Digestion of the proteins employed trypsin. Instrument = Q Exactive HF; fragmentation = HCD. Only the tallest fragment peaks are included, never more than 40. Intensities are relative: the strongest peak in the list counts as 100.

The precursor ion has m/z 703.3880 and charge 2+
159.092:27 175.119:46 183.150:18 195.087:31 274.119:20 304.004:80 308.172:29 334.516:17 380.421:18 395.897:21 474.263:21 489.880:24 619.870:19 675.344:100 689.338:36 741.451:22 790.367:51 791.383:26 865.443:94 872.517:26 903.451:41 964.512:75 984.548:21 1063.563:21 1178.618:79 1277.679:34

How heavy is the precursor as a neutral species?
The calculation (m/z − 1.00728) × 2 returns 1404.761 Da.

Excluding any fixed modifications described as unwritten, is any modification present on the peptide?
No, none.

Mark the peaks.
175.119 is y1 +R, 474.263 is y4 +IAD, 865.443 is y7 +YID, 964.512 is y8 +V, 1063.563 is y9 +V, 1178.618 is y10 +D, 1277.679 is y11 +V

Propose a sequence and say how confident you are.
{"KVDVVYIDIADR": 0.99}

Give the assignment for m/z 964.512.
Ion: y8. m/z: 964.512. Corresponds to the last 8 residues (VYIDIADR), charge 1+.

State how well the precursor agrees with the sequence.
Calculation gives m/z 703.3879, hence an error of +0.1 ppm.

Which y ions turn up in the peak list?
y1, y4, y7, y8, y9, y10 and y11.

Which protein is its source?
Phosphatidylinositol transfer protein alpha isoform (pitpnab, A0A8M1RHH5), residues 134 to 145.